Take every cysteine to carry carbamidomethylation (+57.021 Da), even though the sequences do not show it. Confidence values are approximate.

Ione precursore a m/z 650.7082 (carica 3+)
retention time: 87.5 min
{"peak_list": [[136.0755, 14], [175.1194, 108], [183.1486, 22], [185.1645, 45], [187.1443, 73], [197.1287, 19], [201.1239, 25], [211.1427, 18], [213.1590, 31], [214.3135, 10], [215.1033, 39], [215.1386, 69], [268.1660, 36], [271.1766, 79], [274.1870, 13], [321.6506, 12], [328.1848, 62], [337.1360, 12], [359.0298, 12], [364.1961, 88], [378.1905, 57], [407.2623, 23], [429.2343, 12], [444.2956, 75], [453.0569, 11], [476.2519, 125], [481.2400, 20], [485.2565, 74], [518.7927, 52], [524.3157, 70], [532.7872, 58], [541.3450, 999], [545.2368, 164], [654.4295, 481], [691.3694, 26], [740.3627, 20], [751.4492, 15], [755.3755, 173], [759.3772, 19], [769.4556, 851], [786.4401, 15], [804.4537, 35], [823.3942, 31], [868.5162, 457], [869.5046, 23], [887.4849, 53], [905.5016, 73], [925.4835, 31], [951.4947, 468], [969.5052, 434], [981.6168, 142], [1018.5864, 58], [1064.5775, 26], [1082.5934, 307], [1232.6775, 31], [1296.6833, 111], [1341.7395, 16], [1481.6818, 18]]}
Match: KGPDM[Oxidation]PLLTLVDLPGLVR
Match probability: 0.99
Formula: C88H152N22O25S; Monoisotopic mass: 1949.1020 Da; Intensity explained: 90%; Bond coverage: 11 of 17; Protein: Uncharacterized protein (SMACR_01469, A0A8S8ZTA1); Location: 149-166; Species: Sordaria macrospora; Precursor neutral mass: 1949.103 Da; Order not shown by the fragments: K1-M5, L8-T9, G15-L16
Peak identities: y(1) = 175.1194 | y(2) = 274.1870 | y(4) = 444.2956 | y(5) = 541.3450 | y(5)++ = 271.1766 | y(6) = 654.4295 | y(7) = 769.4556 | y(8) = 868.5162 | y(9) = 981.6168 | b(5) = 545.2368 | b(6)++ = 321.6506 | b(7) = 755.3755 | b(7)++ = 378.1905 | b(9) = 969.5052 | b(9)++ = 485.2565 | b(10) = 1082.5934 | b(12) = 1296.6833 | y(5)-NH3 = 524.3157 | y(7)-H2O = 751.4492 | b(5)-CH4SO = 481.2400 | b(9)-CH4SO = 905.5016 | b(9)-H2O = 951.4947 | b(9)-H2O++ = 476.2519 | b(10)-CH4SO = 1018.5864 | b(10)-H2O = 1064.5775 | int. PL-CO = 183.1486 | int. LV-CO = 185.1645 | int. LT-CO = 187.1443 | int. LT-H2O = 197.1287 | int. PL = 211.1427 | int. LV = 213.1590 | int. VD = 215.1033 | int. LT = 215.1386 | int. LPG = 268.1660 | int. LVD = 328.1848 | int. TLVD = 429.2343

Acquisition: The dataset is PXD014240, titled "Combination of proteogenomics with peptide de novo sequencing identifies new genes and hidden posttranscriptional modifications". The sample derives from Sordaria macrospora. The protease here was trypsin.